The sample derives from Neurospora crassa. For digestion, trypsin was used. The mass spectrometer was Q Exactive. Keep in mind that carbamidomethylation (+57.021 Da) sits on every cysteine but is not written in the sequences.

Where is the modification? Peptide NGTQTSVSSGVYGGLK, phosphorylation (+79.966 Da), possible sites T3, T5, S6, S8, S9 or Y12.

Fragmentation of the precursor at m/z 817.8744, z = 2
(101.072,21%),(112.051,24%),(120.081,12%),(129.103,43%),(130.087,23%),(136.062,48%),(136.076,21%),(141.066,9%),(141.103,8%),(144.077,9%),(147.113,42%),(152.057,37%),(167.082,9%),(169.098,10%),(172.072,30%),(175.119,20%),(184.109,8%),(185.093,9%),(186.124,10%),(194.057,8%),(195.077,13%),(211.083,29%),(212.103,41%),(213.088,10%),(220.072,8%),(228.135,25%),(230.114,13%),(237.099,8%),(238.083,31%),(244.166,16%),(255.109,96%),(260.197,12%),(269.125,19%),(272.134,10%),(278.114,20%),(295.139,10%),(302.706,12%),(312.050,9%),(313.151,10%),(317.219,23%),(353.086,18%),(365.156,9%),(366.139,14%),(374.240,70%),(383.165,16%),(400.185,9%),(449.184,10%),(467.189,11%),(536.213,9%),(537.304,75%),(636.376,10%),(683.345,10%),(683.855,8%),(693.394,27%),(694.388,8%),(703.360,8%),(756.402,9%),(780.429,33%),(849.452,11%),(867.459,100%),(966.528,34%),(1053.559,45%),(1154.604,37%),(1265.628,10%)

The residue carrying it is T3: NGT[+79.9663]QTSVSSGVYGGLK. b3 at 353.086 and y12 at 1154.604 will fit T3 but will not fit T5. When tested against b3 at 353.086, y11 at 1053.559 and y12 at 1154.604, the placement at T3 holds and the placement at S6 does not. When tested against y9 at 867.459, y11 at 1053.559 and y12 at 1154.604, the placement at T3 holds and the placement at S8 does not.

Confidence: high, 99%
Peak annotations:
- 147.113: y1
- 260.197: y2
- 317.219: y3
- 374.240: y4
- 537.304: y5
- 636.376: y6
- 693.394: y7
- 780.429: y8
- 867.459: y9
- 966.528: y10
- 1053.559: y11
- 1154.604: y12
- 172.072: b2
- 353.086: b3
- 129.103: y1-H2O
- 130.087: y1-NH3
- 849.452: y9-H2O
- 1265.628: y13-NH3
- 255.109: b3-H3PO4
- 383.165: b4-H3PO4
- 144.077: a2
- 212.103: int(QT-H2O)
- 228.135: int(GGL)
- 230.114: int(QT)
- 278.114: int(YGG)
- 101.072: imm(Q)
- 136.076: imm(Y)